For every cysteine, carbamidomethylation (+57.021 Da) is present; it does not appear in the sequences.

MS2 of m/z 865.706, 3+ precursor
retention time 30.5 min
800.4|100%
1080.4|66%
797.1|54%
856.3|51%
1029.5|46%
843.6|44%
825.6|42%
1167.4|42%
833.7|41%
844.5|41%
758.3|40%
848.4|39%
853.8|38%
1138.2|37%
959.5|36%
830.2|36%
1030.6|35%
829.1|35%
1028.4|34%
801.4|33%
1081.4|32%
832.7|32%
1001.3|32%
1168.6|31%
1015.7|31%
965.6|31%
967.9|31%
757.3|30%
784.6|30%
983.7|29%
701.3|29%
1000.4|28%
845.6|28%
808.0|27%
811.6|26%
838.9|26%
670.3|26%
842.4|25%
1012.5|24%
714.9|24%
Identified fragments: y9 1080.4, y10 1167.4, y15++ 842.4, b7 670.3, b15++ 714.9, b16++ 758.3, b21++ 1015.7, y9 isotope 1081.4, y10 isotope 1168.6
Peptide call: MHTGAGDQGGGQALM[+15.9949]SPGSCLEDFR
Estimated probability: 85%
Alternatives: n/a
Explained intensity: 22% | Backbone bonds with an ion: 5 of 24 | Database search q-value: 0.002 | Source protein: Collagen alpha-4(IV) chain (COL4A4, P53420) | Location: 1603-1627 | Species: Homo sapiens | Measured neutral mass: 2594.096 Da | Termini: one end was not made by the enzyme

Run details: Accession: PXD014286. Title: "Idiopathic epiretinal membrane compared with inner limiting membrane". The sample under study is from Homo sapiens. Conditions of this sample: material: epiretinal membrane; clinical group: idiopathic epiretinal membrane. The proteins were cleaved with trypsin. Recorded with CID fragmentation (instrument: Orbitrap Fusion). Fragments were measured at unit resolution, so match them within 0.5 m/z.